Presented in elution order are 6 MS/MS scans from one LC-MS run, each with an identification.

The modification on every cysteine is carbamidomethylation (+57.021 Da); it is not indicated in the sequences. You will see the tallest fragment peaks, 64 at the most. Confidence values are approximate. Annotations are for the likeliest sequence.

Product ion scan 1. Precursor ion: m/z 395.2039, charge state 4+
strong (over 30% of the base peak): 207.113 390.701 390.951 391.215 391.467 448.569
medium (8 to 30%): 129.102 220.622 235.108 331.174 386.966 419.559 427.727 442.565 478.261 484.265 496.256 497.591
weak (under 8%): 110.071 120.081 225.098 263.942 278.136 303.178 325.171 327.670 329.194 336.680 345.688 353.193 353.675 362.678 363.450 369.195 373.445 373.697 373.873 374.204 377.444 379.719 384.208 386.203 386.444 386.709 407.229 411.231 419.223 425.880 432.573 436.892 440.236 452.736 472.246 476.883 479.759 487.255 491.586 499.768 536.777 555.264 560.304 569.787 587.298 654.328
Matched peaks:
m/z 110.07: imm H
m/z 120.08: imm F
m/z 207.11: a2
m/z 220.62: y3(2+)
m/z 225.10: int. SH
m/z 235.11: b2
m/z 278.14: y4(2+)
m/z 303.18: y2
m/z 327.67: y5(2+)
m/z 331.17: y8(3+)
m/z 336.68: y11(4+)
m/z 353.19: int. SHK
m/z 353.68: b6-18(2+)
m/z 362.68: b6(2+)
m/z 373.45: y12(4+)
m/z 373.70: y12(4+) M+1
m/z 373.87: y9(3+)
m/z 374.20: y9(3+) M+1
m/z 384.21: y6(2+)
m/z 390.70: precursor-18(4+)
m/z 390.95: precursor-17(4+)
m/z 419.56: y10(3+)
m/z 425.88: b11(3+)
m/z 427.73: y7(2+)
m/z 440.24: y3
m/z 448.57: y11(3+)
m/z 487.26: y8-18(2+)
m/z 496.26: y8(2+)
m/z 497.59: y12(3+)
m/z 555.26: y4
m/z 560.30: y9(2+)
m/z 569.79: b10(2+)
m/z 587.30: b5
m/z 654.33: y5
Hits:
- SFSHKHSLVDHQR: 0.99

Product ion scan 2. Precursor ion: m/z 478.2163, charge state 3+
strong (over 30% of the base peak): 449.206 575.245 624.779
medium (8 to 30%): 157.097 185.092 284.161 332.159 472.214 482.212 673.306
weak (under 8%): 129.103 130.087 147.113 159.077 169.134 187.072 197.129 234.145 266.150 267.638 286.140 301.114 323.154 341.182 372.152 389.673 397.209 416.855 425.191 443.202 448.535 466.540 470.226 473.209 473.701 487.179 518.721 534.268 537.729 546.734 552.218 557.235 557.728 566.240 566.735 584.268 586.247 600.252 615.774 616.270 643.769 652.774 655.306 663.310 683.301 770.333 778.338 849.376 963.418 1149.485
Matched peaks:
m/z 129.10: y1-18
m/z 130.09: y1-17
m/z 147.11: y1
m/z 157.10: a2
m/z 159.08: int. GE-28
m/z 169.13: int. PV-28
m/z 185.09: b2
m/z 187.07: int. GE
m/z 197.13: int. PV
m/z 234.15: y2
m/z 266.15: b3-18
m/z 267.64: y4(2+)
m/z 284.16: b3
m/z 286.14: int. VGE
m/z 301.11: int. GEN
m/z 323.15: y5-18(2+)
m/z 332.16: y5(2+)
m/z 341.18: b4
m/z 372.15: int. GENA
m/z 389.67: y6(2+)
m/z 397.21: y3
m/z 416.86: y11(3+)
m/z 425.19: y7(2+)
m/z 449.21: y12(3+)
m/z 470.23: b5
m/z 472.21: precursor-18(3+)
m/z 473.21: y8-18(2+)
m/z 473.70: y8-17(2+)
m/z 482.21: y8(2+)
m/z 518.72: b10(2+)
m/z 534.27: y4
m/z 537.73: y9-18(2+)
m/z 546.73: y9(2+)
m/z 566.24: y10-18(2+)
m/z 566.74: y10-17(2+)
m/z 575.25: y10(2+)
m/z 584.27: b6
m/z 600.25: b11(2+)
m/z 615.77: y11-18(2+)
m/z 616.27: y11-17(2+)
m/z 624.78: y11(2+)
m/z 643.77: b12(2+)
m/z 655.31: b7
m/z 663.31: y5
m/z 673.31: y12(2+)
m/z 770.33: b8
m/z 778.34: y6
m/z 849.38: y7
m/z 963.42: y8
m/z 1149.49: y10
Hits:
- SPVGENADEHYSK: 0.99

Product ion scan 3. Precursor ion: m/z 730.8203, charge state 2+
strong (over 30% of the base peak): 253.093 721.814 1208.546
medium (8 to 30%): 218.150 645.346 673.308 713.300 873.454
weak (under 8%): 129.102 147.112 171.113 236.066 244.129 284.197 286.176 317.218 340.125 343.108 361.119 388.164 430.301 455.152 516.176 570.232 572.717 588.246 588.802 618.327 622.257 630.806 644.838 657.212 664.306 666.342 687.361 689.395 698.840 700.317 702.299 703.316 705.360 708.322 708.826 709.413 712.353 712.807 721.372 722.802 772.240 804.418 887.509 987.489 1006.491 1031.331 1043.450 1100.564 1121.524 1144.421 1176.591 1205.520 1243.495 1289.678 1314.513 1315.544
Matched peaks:
m/z 129.10: y1-18
m/z 147.11: y1
m/z 171.11: int. VA
m/z 218.15: y2
m/z 253.09: b2
m/z 284.20: int. LVA
m/z 317.22: y3
m/z 340.13: b3
m/z 430.30: y4
m/z 455.15: b4
m/z 516.18: b9(2+)
m/z 572.72: b10(2+)
m/z 622.26: b11(2+)
m/z 657.21: b6
m/z 664.31: y12-18(2+)
m/z 673.31: y12(2+)
m/z 689.40: y6
m/z 721.81: precursor-18(2+)
m/z 772.24: b7
m/z 804.42: y7
m/z 1006.49: y9
m/z 1031.33: b9
m/z 1121.52: y10
m/z 1144.42: b10
m/z 1208.55: y11
m/z 1243.50: b11
m/z 1314.51: b12
Hits:
- DHSDSDDQMLVAK: 0.99

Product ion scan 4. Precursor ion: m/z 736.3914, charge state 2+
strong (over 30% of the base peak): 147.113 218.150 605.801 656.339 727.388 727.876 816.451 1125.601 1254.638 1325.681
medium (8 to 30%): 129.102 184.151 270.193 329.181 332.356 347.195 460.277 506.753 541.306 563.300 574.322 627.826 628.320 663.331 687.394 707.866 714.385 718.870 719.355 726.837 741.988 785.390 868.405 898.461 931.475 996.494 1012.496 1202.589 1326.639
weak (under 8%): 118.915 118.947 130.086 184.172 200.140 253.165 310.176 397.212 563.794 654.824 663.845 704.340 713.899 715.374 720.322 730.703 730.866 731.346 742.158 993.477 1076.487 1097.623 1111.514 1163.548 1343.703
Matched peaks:
m/z 129.10: y1-18
m/z 130.09: y1-17
m/z 147.11: y1
m/z 200.14: y2-18
m/z 218.15: y2
m/z 253.17: b2-17
m/z 270.19: b2
m/z 329.18: y3-18
m/z 347.20: y3
m/z 460.28: y4
m/z 506.75: b9(2+)
m/z 541.31: b5
m/z 563.30: b10(2+)
m/z 574.32: y5
m/z 627.83: b11(2+)
m/z 654.82: b12-17(2+)
m/z 656.34: b6
m/z 663.33: b12(2+)
m/z 687.39: y6
m/z 727.39: precursor-18(2+)
m/z 727.88: precursor-17(2+)
m/z 785.39: b7
m/z 816.45: y7
m/z 898.46: b8
m/z 931.48: y8
m/z 1012.50: b9
m/z 1125.60: b10
m/z 1202.59: y11
m/z 1254.64: b11
m/z 1325.68: b12
Hits:
- LRAAEDELNIEAK: 0.99

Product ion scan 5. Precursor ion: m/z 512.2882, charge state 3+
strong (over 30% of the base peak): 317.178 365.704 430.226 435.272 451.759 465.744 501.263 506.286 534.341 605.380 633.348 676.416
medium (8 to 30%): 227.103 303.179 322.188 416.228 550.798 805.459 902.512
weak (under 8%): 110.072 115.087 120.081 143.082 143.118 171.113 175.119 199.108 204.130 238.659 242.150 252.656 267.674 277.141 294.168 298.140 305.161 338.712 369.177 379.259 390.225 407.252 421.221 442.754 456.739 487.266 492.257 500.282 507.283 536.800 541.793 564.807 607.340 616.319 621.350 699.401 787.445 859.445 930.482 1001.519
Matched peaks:
m/z 110.07: imm H
m/z 115.09: int. AA-28
m/z 120.08: imm F
m/z 143.08: int. AA
m/z 143.12: int. AV-28
m/z 171.11: int. AV
m/z 175.12: y1
m/z 199.11: int. PE-28
m/z 204.13: b3(2+)
m/z 227.10: int. PE
m/z 242.15: int. AAV
m/z 252.66: b4(2+)
m/z 267.67: y4(2+)
m/z 277.14: b2-17
m/z 294.17: b2
m/z 298.14: int. PEA
m/z 305.16: y2-17
m/z 317.18: b5(2+)
m/z 322.19: y2
m/z 338.71: y6(2+)
m/z 365.70: b6(2+)
m/z 369.18: int. PEAA
m/z 379.26: a3
m/z 390.23: b3-17
m/z 407.25: b3
m/z 421.22: b7-18(2+)
m/z 430.23: b7(2+)
m/z 435.27: y3
m/z 442.75: y8-18(2+)
m/z 451.76: y8(2+)
m/z 456.74: b8-18(2+)
m/z 465.74: b8(2+)
m/z 492.26: b9-18(2+)
m/z 501.26: b9(2+)
m/z 506.29: precursor-18(3+)
m/z 534.34: y4
m/z 541.79: b10-18(2+)
m/z 550.80: b10(2+)
m/z 564.81: y10(2+)
m/z 605.38: y5
m/z 607.34: b11(2+)
m/z 616.32: b5-17
m/z 621.35: y11(2+)
m/z 633.35: b5
m/z 676.42: y6
m/z 699.40: y12(2+)
m/z 787.45: y7-18
m/z 805.46: y7
m/z 859.45: b7
m/z 902.51: y8
m/z 930.48: b8
m/z 1001.52: b9
Hits:
- HRIPEPEAAVLFR: 0.99

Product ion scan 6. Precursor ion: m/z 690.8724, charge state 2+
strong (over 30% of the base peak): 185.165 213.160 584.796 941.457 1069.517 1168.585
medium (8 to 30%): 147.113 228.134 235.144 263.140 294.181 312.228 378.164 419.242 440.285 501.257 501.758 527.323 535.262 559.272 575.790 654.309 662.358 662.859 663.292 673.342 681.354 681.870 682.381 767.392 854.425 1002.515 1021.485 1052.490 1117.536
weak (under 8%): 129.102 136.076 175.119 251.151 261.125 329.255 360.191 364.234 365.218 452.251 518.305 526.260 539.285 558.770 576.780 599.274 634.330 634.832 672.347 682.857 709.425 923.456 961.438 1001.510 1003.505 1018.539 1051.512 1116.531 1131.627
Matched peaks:
m/z 129.10: y1-18
m/z 147.11: y1
m/z 185.17: a2
m/z 213.16: b2
m/z 228.13: int. VQ
m/z 294.18: y2
m/z 312.23: b3
m/z 365.22: y3
m/z 440.29: b4
m/z 452.25: y4
m/z 526.26: y10-18(2+)
m/z 527.32: b5
m/z 535.26: y10(2+)
m/z 539.29: y5
m/z 575.79: y11-18(2+)
m/z 584.80: y11(2+)
m/z 634.33: y12(2+)
m/z 634.83: y12(2+) M+1
m/z 654.31: y6
m/z 681.87: precursor-18(2+)
m/z 709.43: b7-18
m/z 767.39: y7
m/z 854.43: y8
m/z 923.46: y9-18
m/z 941.46: y9
m/z 1051.51: y10-18
m/z 1052.49: y10-17
m/z 1069.52: y10
m/z 1168.59: y11
Hits:
- LVVQSSIDSSAFK: 0.99

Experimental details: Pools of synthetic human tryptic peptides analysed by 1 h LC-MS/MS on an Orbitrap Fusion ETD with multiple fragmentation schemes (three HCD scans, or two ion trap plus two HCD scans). Recorded for this sample: run type: standard. For these spectra the fragmentation method was HCD. No biological sample was used; the peptides were synthesised.